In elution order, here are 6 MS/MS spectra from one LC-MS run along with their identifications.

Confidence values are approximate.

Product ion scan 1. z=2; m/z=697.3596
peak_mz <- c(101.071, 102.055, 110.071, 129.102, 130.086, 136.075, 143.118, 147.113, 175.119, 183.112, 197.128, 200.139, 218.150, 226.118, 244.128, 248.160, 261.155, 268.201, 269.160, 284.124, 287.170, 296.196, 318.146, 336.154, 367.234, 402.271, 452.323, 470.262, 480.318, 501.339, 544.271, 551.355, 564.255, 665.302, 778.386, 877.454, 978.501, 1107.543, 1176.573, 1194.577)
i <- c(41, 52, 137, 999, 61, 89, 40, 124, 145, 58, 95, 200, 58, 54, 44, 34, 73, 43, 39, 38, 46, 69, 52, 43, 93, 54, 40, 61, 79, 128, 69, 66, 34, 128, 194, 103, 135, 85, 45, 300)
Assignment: AKSETVLTC[+57.0215]ATGR, high, 99%
Assigned peaks: 102.055 is E immonium, 175.119 is y1, 183.112 is b2-NH3, 200.139 is b2, 269.160 is b3-H2O, 287.170 is b3, 564.255 is y5, 665.302 is y6, 778.386 is y7, 877.454 is y8, 978.501 is y9, 1107.543 is y10, 1176.573 is y11-H2O, 1194.577 is y11

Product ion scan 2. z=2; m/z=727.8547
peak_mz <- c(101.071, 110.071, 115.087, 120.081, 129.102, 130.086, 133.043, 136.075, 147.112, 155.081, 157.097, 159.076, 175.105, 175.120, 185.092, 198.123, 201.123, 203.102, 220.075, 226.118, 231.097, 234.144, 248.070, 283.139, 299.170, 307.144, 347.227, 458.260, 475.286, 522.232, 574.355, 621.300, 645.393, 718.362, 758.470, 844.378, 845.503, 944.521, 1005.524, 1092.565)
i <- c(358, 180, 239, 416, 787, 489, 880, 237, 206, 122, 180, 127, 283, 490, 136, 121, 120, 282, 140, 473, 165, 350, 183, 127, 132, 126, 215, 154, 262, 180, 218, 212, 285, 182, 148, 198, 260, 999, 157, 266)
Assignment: TTC[+57.0215]SC[+57.0215]SLAVQLSK, high, 99%
Assigned peaks: 101.071 is Q immonium, 129.102 is y1-H2O, 130.086 is y1-NH3, 133.043 is C(cam) immonium, 147.112 is y1, 175.105 is a2, 185.092 is b2-H2O, 203.102 is b2, 234.144 is y2, 299.170 is int(AVQ), 347.227 is y3, 458.260 is y4-NH3, 475.286 is y4, 574.355 is y5, 645.393 is y6, 758.470 is y7, 845.503 is y8, 1005.524 is y9, 1092.565 is y10

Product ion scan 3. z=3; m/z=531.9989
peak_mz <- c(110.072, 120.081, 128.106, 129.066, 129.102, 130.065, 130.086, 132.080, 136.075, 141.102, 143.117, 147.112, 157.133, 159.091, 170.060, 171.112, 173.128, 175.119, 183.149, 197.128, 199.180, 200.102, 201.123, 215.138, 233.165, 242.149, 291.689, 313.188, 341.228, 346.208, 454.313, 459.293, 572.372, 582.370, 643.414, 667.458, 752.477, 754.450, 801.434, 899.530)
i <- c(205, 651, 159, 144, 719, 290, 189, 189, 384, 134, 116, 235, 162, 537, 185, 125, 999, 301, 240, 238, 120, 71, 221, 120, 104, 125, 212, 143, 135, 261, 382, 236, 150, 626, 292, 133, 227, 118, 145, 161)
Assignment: RLAIQLGAQALLGAAK, high, 99%
Assigned peaks: 129.102 is y1-H2O, 130.086 is y1-NH3, 147.112 is y1, 200.102 is int(GAA), 201.123 is y2-NH3, 242.149 is int(LGA), 291.689 is b5++, 313.188 is int(AIQ), 341.228 is b3, 346.208 is y4, 454.313 is b4, 459.293 is y5, 572.372 is y6, 582.370 is b5, 643.414 is y7, 752.477 is b7, 754.450 is y8-NH3, 899.530 is y10

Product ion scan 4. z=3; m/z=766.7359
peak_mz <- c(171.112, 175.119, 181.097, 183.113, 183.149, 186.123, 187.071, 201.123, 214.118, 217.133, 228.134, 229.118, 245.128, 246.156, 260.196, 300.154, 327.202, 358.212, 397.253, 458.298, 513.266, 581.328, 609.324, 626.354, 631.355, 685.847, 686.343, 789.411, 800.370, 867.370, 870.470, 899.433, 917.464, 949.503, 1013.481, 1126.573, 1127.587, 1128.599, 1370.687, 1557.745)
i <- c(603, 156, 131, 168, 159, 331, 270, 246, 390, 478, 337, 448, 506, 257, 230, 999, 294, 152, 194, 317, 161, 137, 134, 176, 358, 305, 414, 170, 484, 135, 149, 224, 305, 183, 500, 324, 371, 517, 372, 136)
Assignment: IDATSASVLASRFDVSGYPTIK, fairly high, 90%
Assigned peaks: 201.123 is a2, 229.118 is b2, 260.196 is y2, 300.154 is b3, 458.298 is y4, 870.470 is y16++, 949.503 is y18++, 1126.573 is y10
Further peaks fit a co-eluting peptide: LGEINVIGEPFLNVNC[+57.0215]EHIK [z=3] - 171.112 is b2, 397.253 is y3, 626.354 is b6, 800.370 is y6, 899.433 is y7, 1013.481 is y8, 1370.687 is y11

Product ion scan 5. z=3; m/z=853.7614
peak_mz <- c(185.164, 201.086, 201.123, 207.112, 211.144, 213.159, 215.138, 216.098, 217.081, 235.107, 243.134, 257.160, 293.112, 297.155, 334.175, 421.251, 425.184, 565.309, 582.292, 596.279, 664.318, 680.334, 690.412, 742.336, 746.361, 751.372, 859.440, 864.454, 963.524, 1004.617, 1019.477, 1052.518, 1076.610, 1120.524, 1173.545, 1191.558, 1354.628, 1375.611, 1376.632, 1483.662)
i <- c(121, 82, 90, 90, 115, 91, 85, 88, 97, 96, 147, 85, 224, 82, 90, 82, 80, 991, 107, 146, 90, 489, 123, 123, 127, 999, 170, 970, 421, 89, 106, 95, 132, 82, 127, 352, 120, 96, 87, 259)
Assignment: YGLFQHIC[+57.0215]TAYELVLADGSFVR, high, 99%
Assigned peaks: 185.164 is int(LV-CO), 207.112 is int(AY-CO), 213.159 is int(LV), 215.138 is int(EL-CO), 235.107 is int(AY), 243.134 is int(EL), 257.160 is y2-NH3, 293.112 is int(YE), 334.175 is b3, 421.251 is y3, 565.309 is y5, 596.279 is b10++, 680.334 is y6, 742.336 is b12++, 746.361 is b6, 751.372 is y7, 859.440 is b7, 864.454 is y8, 963.524 is y9, 1019.477 is b8, 1076.610 is y10, 1120.524 is b9, 1173.545 is b10-H2O, 1191.558 is b10, 1354.628 is b11, 1483.662 is b12

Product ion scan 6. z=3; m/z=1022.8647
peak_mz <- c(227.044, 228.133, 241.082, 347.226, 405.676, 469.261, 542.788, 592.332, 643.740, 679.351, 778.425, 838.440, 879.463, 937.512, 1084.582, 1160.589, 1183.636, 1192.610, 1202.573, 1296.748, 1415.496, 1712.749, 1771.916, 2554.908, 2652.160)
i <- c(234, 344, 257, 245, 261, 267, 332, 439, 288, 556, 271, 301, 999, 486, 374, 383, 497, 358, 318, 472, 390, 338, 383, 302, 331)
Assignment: DRPQDIIVFVIGGATYEEALTVYNLNR, fairly high, 90%
Assigned peaks: 228.133 is int(NL), 469.261 is b8++, 542.788 is b9++, 592.332 is b10++, 679.351 is y5, 778.425 is y6, 838.440 is b7, 879.463 is y7, 937.512 is b8, 1084.582 is b9, 1183.636 is b10, 1192.610 is y10, 1296.748 is b11

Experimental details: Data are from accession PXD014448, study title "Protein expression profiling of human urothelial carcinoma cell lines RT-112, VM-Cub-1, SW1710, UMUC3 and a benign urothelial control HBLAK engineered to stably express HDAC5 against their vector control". The sample was prepared from Homo sapiens. Recorded for this sample: strain: HBLAK; material: cultured cells; genotype: empty vector control; health: benign urothelial; medium: CnT-Prime epithelial culture medium. Digestion of the proteins employed trypsin. Fragmentation was carried out by HCD, with Q Exactive as the instrument.